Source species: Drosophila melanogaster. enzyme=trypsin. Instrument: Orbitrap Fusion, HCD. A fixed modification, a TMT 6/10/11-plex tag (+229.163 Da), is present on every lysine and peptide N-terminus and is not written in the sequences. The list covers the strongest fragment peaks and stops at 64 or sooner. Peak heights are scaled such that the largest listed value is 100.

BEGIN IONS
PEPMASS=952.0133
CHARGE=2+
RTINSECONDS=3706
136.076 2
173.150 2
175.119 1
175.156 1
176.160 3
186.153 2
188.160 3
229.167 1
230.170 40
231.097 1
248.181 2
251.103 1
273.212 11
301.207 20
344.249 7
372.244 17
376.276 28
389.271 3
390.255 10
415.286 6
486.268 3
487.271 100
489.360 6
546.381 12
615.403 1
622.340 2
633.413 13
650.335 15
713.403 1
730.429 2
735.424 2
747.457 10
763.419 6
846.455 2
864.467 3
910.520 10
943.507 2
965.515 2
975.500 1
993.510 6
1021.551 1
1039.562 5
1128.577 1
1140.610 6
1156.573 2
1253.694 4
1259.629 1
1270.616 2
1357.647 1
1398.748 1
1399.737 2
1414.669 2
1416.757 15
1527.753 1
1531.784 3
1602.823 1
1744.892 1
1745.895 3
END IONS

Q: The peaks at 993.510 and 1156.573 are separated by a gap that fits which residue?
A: The peaks are 163.063 apart, matching tyrosine (Y) with residue mass 163.063.

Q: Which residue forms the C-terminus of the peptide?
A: K, that is, lysine.

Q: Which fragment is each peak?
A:
  376.276 y1
  489.360 y2
  546.381 y3
  633.413 y4
  747.457 y5
  910.520 y6
  1039.562 y7
  1140.610 y8
  1253.694 y9
  1416.757 y10
  1531.784 y11
  1602.823 y12
  301.207 b1
  372.244 b2
  487.271 b3
  650.335 b4
  763.419 b5
  864.467 b6
  993.510 b7
  1156.573 b8
  1270.616 b9
  1357.647 b10
  1414.669 b11
  1527.753 b12
  615.403 y4-H2O
  730.429 y5-NH3
  1021.551 y7-H2O
  1398.748 y10-H2O
  1399.737 y10-NH3
  846.455 b6-H2O
  975.500 b7-H2O
  273.212 a1
  344.249 a2
  622.340 a4
  735.424 a5
  965.515 a7
  1128.577 a8
  943.507 prec-NH3 2+
  231.097 internal-TE
  136.076 imm. Y
  230.170 tag ion

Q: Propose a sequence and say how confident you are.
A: AADYLTEYNSGIK (99%)

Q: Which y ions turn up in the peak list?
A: y1, y2, y3, y4, y5, y6, y7, y8, y9, y10, y11 and y12.

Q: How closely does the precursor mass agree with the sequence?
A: The calculated value is m/z 952.0143, and the resulting error is -1.0 ppm.

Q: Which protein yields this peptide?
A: Succinate--CoA ligase [ADP/GDP-forming] subunit alpha, mitochondrial (Scsalpha1, Q94522), residues 248 to 260.